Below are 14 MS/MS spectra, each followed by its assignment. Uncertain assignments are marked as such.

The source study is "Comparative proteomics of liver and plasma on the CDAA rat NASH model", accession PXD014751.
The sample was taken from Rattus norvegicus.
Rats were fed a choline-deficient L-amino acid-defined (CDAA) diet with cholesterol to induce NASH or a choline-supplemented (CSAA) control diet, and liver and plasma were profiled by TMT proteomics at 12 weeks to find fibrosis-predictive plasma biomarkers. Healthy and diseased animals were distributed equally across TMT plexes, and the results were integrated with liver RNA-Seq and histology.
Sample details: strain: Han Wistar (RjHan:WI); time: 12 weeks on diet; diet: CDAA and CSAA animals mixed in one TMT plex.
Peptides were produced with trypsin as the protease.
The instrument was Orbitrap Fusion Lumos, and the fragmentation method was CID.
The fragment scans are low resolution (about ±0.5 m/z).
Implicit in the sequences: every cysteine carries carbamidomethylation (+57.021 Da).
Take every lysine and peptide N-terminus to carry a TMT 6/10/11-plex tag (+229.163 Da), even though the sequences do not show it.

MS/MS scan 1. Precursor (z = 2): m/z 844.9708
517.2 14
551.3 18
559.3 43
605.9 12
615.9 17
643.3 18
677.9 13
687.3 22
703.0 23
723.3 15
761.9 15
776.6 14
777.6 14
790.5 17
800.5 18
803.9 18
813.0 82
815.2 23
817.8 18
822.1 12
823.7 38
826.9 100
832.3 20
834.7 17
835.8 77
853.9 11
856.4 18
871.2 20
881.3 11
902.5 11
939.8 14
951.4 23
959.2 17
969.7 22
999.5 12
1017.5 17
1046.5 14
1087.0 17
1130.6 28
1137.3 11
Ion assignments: 559.3 y5+, 1046.5 y10+, 643.3 b4+, 1130.6 b9+, 902.5 y8+ or b7+, 835.8 prec-H2O++
Best match: NISVSGDIDGLITR
Confidence: about even

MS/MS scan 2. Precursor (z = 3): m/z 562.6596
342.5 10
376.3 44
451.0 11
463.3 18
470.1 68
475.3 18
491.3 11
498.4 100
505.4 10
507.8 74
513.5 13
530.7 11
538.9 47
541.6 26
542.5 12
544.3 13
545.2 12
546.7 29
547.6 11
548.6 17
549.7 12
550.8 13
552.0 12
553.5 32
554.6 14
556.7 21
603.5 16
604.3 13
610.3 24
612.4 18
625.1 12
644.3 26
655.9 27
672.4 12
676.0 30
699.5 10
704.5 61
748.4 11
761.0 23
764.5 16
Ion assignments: 676.0 b10++, 704.5 b11++, 470.1 b11+++, 761.0 b12++, 507.8 b12+++, 463.3 a2+, 491.3 b2+ or y9++
Best match: NFLTAAIRPHGIF
Confidence: almost certain
Bonds covered: 3 of 12 | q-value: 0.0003 | Order taken from the database: N1-H10

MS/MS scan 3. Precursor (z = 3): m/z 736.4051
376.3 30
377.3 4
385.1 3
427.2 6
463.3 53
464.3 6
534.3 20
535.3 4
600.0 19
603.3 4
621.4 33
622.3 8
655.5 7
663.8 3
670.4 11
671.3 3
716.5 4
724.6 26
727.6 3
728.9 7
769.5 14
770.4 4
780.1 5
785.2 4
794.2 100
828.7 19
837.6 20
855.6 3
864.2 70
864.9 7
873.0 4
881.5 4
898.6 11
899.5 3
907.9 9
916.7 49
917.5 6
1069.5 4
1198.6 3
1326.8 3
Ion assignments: 376.3 y1+, 463.3 y2+, 534.3 y3+, 621.4 y4+, 670.4 b4+, 898.6 b6+, 1069.5 b8+, 1198.6 b9+, 600.0 b9++, 1326.8 b10+, 663.8 b10++, 794.2 b12++, 837.6 b13++, 873.0 b14++, 916.7 b15++, 603.3 y4-H2O+, 716.5 y5-H2O+, 828.7 b13-H2O++, 864.2 b14-H2O++, 769.5 b5+ or y12++, 907.9 b15-H2O++ or b15-NH3++, 377.3 y1+ isotope, 464.3 y2+ isotope, 622.3 y4+ isotope, 671.3 b4+ isotope, 899.5 b6+ isotope
Best match: NINVVEGNEQFISASK
Confidence: almost certain
Bonds covered: 9 of 15 | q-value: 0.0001 | Order taken from the database: N1-V4, V5-E6, G7-N8, F11-I12

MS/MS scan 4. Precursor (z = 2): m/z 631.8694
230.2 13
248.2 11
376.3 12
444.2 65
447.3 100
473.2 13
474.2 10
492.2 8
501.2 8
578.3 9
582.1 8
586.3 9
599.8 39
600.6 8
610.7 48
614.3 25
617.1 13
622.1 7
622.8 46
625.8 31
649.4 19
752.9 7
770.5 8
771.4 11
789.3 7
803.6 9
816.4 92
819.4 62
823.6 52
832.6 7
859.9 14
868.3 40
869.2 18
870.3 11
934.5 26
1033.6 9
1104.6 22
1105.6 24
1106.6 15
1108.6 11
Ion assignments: 376.3 y1+, 447.3 y2+, 649.4 y4+, 819.4 y6+, 934.5 y7+, 444.2 b2+, 501.2 b3+, 614.3 b4+, 816.4 b6+, 473.2 a3+, 586.3 a4+, 622.8 prec-H2O++
Best match: VN[Deamidated]GISDAK
Confidence: almost certain
Bonds covered: 6 of 7 | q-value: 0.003 | Order taken from the database: S5-D6

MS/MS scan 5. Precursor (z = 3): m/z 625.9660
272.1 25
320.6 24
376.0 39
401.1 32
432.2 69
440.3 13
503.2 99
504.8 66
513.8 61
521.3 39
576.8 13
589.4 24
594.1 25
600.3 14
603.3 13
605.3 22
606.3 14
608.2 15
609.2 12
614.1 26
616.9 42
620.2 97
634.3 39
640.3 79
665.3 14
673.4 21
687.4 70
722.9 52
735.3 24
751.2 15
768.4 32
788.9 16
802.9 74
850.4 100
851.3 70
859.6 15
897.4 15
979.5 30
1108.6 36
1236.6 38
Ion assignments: 272.1 y2+, 432.2 y3+, 503.2 y4+, 640.3 y5+, 320.6 y5++, 768.4 y6+, 897.4 y7+, 513.8 y8++, 521.3 b3+, 634.3 b4+, 735.3 b5+, 850.4 b6+, 979.5 b7+, 1108.6 b8+, 1236.6 b9+, 687.4 b10++, 722.9 b11++, 802.9 b12++, 440.3 y7-H2O++, 620.2 prec-H2O+++
Best match: GSFITDEEQHACPR
Confidence: almost certain
Bonds covered: 10 of 13 | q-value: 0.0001 | Order taken from the database: G1-F3, P13-R14

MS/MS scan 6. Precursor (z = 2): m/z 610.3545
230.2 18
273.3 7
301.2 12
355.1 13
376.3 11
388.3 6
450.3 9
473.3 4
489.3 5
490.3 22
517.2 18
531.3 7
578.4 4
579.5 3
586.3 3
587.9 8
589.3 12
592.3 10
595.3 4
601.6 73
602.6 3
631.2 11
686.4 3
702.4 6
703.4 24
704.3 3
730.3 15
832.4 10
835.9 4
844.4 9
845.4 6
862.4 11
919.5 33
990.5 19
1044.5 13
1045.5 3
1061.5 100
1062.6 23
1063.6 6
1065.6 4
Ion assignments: 376.3 y1+, 490.3 y2+, 589.3 y3+, 703.4 y4+, 832.4 y5+, 919.5 y6+, 301.2 b1+, 388.3 b2+, 517.2 b3+, 631.2 b4+, 730.3 b5+, 844.4 b6+, 473.3 y2-NH3+, 686.4 y4-NH3+, 273.3 a1+, 489.3 a3+, 702.4 a5+, 601.6 prec-H2O++, 704.3 y4+ isotope, 845.4 b6+ isotope
Best match: ASENVNK
Confidence: almost certain
Bonds covered: 6 of 6 | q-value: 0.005 | Order taken from the database: none

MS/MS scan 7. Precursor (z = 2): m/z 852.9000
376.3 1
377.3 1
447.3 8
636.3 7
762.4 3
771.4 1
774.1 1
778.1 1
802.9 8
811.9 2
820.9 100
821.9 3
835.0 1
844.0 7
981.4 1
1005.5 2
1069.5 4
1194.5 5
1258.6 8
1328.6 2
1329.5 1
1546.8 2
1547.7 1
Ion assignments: 376.3 y1+, 447.3 y2+, 1069.5 y7+, 1328.6 y10+, 377.3 b1+, 636.3 b4+, 1258.6 b9+, 1329.5 b10+, 844.0 prec-H2O++
Best match: FSGDCAM[Oxidation]EDAK
Confidence: more likely than not

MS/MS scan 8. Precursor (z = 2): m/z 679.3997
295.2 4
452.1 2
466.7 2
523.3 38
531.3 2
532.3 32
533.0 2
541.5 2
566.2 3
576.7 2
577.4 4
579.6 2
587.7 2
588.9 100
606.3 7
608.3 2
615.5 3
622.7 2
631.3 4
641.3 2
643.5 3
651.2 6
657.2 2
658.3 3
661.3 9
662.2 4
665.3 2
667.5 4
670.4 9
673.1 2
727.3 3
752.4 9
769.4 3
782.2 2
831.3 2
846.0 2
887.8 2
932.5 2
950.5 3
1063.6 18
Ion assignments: 295.2 y2+, 606.3 y5+, 769.4 y6+, 752.4 b4+, 950.5 b6+, 1063.6 b7+, 932.5 b6-H2O+, 670.4 prec-H2O++
Best match: VLFYPTLLY
Confidence: more likely than not

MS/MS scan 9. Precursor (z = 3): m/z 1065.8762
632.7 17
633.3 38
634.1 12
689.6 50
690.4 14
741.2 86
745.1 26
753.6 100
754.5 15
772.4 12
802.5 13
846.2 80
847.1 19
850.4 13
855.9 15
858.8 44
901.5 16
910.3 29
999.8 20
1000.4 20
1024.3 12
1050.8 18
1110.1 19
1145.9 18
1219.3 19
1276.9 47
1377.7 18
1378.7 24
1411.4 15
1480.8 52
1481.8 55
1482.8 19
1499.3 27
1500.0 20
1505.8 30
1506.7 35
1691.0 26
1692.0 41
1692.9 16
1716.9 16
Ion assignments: 1480.8 y10+, 741.2 y10++, 1691.0 y12+, 846.2 y12++, 910.3 y13++, 632.7 b8++, 1377.7 b9+, 689.6 b9++, 1505.8 b10+, 753.6 b10++, 858.8 b12++, 1481.8 y10+ isotope
Best match: YHFDLMNNIQPLPGTWEEYLEK
Confidence: more likely than not

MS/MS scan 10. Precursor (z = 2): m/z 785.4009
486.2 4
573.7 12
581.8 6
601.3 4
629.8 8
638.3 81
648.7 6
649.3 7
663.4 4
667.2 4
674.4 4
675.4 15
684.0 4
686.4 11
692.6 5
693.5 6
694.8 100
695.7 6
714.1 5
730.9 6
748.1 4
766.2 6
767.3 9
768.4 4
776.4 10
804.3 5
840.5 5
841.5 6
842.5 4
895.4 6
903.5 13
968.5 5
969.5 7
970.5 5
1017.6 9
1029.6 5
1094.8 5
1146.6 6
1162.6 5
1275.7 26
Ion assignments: 895.4 y7+, 675.4 b4+, 903.5 b6+, 1017.6 b7+, 1146.6 b8+, 1275.7 b9+, 649.3 y5-H2O+, 776.4 prec-H2O++
Best match: FQGLDLNEELY
Confidence: almost certain
Bonds covered: 5 of 10 | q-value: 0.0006 | Order taken from the database: F1-L4, D5-L6, L10-Y11

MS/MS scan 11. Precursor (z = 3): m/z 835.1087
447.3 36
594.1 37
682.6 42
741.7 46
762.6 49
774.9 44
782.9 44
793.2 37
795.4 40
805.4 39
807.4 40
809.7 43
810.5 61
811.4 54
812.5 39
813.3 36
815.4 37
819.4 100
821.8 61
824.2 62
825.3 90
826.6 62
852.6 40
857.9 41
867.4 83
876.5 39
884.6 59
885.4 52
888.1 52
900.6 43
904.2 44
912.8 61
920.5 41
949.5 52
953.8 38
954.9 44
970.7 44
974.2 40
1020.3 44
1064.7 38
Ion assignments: no ion series assigned
Best match: LPLEAALRFGCLDEETRQR
Confidence: less likely
Close rivals: SWIGDGNNILHSIMMSAAK (less likely)
More than one peptide fits the precursor and some of the fragments.

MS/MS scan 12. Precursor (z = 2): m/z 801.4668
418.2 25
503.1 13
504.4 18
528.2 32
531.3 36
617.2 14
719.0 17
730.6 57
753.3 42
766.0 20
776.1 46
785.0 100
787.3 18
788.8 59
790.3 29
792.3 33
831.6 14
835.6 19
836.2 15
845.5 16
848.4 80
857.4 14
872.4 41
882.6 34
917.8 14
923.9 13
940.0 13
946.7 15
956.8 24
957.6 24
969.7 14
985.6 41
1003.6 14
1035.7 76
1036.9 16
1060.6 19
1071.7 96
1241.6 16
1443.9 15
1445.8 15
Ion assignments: 504.4 y2+, 730.6 y4+, 845.5 y5+, 1071.7 y7+, 418.2 b2+, 531.3 b3+, 872.4 b6+, 985.6 b7+, 957.6 y6-NH3+ or a7+, 792.3 prec-H2O++
Best match: MGLPEDLIQK
Confidence: almost certain
Bonds covered: 6 of 9 | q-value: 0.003 | Order taken from the database: M1-G2, P4-E5, Q9-K10

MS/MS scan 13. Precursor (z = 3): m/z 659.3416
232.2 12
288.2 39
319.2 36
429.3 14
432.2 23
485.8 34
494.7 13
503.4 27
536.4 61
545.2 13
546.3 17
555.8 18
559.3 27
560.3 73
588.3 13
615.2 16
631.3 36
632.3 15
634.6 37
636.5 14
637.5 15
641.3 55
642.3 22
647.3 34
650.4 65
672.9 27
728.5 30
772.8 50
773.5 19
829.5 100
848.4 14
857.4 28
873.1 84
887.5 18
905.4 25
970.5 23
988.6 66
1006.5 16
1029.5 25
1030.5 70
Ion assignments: 232.2 y2+, 319.2 y3+, 432.2 y4+, 503.4 y5+, 632.3 y6+, 848.4 y8+, 905.4 y9+, 1006.5 y10+, 560.3 y11++, 728.5 b4+, 857.4 b5+, 429.3 b5++, 970.5 b6+, 672.9 b10++, 772.8 b12++, 829.5 b13++, 873.1 b14++, 615.2 y6-NH3+, 887.5 y9-H2O+, 555.8 b8-H2O++
Best match: QIQEEITGN[Deamidated]TEALSGR
Confidence: highly likely
Bonds covered: 10 of 15 | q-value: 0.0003 | Order taken from the database: Q1-E4, N9-T10, G15-R16

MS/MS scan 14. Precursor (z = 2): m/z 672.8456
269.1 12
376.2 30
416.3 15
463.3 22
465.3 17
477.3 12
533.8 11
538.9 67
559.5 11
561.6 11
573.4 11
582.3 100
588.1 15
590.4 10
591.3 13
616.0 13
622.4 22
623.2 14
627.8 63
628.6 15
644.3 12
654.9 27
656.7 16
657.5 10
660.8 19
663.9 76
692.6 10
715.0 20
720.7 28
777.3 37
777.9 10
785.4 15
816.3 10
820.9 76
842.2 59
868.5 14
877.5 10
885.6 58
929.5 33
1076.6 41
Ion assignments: 269.1 y2+, 644.3 y5+, 929.5 y8+, 816.3 b6+, 1076.6 b8+, 416.3 b2+ or y3+, 663.9 prec-H2O++
Best match: ADSVVDLFSY
Confidence: almost certain
Bonds covered: 4 of 9 | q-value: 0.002 | Order taken from the database: A1-D2, S3-V5, L7-F8, S9-Y10